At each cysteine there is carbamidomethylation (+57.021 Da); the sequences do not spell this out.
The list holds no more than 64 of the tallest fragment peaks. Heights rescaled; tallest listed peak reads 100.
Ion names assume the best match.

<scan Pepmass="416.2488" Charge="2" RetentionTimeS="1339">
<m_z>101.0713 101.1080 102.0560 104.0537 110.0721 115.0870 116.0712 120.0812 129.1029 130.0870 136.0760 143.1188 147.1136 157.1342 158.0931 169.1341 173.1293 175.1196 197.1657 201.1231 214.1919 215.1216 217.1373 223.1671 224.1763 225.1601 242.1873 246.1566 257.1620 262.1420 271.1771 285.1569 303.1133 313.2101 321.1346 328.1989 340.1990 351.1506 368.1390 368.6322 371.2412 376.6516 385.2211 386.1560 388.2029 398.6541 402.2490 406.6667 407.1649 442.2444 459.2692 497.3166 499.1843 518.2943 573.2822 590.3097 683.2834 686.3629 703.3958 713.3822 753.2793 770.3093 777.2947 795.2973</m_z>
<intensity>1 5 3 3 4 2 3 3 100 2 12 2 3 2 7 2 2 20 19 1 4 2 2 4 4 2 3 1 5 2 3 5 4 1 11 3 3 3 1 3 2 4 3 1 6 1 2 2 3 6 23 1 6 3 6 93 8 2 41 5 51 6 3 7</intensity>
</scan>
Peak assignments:
- a1, 101.1080
- imm(M), 104.0537
- y1-NH3, 158.0931
- y1, 175.1196
- a2, 214.1919
- b2-H2O, 224.1763
- b2-NH3, 225.1601
- b2, 242.1873
- y2-NH3, 271.1771
- int(GGGL), 285.1569
- int(MGGG), 303.1133
- y3-NH3, 328.1989
- y4-NH3, 385.2211
- y4, 402.2490
- y5-NH3, 442.2444
- y5, 459.2692
- y6-NH3, 573.2822
- y6, 590.3097
- y7-NH3, 686.3629
- y7, 703.3958
Peptide: KIMGGGLR (99%)
Modified residues: none
Molecular formula: C35H66N12O9S
Calculated monoisotopic mass: 830.4796 Da
Precursor error: +4.1 ppm
Explained intensity: 44%
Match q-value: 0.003
Measured neutral mass: 830.483 Da

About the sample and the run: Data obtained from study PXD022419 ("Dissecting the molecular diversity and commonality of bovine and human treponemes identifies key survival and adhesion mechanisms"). Sample conditions: material: cell pellet. Proteins were subjected to digestion with trypsin. Source instrument: Q Exactive.